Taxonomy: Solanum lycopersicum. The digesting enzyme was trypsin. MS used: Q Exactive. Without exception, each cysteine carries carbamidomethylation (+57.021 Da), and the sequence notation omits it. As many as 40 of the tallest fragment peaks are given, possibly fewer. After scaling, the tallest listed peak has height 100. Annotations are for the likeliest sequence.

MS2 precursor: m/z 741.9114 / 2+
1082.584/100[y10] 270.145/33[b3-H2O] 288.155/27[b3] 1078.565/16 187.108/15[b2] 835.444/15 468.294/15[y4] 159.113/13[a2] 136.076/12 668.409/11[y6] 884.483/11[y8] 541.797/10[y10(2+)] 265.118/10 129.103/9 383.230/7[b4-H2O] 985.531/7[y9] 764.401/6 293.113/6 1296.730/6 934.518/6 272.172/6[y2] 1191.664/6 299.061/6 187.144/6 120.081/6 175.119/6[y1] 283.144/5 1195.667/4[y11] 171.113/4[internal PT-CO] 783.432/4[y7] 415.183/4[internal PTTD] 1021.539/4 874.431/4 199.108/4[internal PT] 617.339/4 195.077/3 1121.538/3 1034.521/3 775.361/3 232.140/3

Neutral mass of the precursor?
It is 1481.808 Da, since (m/z − 1.00728) × 2 gives that value.

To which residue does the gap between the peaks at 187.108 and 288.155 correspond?
With a residue mass of 101.048, threonine (T) matches the gap of 101.047.

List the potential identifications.
- SVTLPTTDSIPVPR - near certain